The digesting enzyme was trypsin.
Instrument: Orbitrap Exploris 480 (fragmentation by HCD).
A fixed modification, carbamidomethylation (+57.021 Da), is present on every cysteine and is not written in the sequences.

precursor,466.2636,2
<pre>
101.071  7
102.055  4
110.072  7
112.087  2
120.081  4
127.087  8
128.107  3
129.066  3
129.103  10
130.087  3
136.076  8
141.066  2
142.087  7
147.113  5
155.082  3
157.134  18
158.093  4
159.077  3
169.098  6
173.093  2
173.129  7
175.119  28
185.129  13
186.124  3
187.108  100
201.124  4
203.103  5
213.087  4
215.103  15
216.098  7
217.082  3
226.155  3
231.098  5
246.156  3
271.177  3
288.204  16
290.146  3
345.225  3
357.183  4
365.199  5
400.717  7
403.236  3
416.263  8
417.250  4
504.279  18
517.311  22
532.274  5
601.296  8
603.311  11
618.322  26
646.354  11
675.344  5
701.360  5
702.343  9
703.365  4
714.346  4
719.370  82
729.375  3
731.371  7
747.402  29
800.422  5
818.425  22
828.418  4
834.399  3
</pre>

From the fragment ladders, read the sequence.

The 2+ precursor ion, m/z 466.2636, has neutral mass 930.513 Da.

y series from the C-terminal end, starting value H2O + H+ (19.018):
y1 175.119: +156.101 = R
y2 246.156: +71.037 = A
y3 345.225: +99.069 = V
y4 416.263: +71.038 = A
y5 517.311: +101.048 = T
y6 646.354: +129.043 = E
y7 747.402: +101.048 = T
Step from the last y ion to MH+: 184.12 = a gap (could be A + L/I, in either order)

From these steps alone: (184.12 Da)TETAVAR.

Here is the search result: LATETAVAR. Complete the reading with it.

LA weighs 184.121, for the gap of 184.12.
Peptide mass: 930.513 Da (calculated).

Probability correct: 99%
Fragment ions: 175.119 -> y(1), 246.156 -> y(2), 345.225 -> y(3), 416.263 -> y(4), 517.311 -> y(5), 646.354 -> y(6), 747.402 -> y(7), 185.129 -> b(2), 158.093 -> y(1)-NH3, 365.199 -> y(7)-H2O++, 800.422 -> y(8)-H2O, 400.717 -> y(8)-H2O++, 157.134 -> a(2), 102.055 -> E immonium, 112.087 -> R-NH3 immonium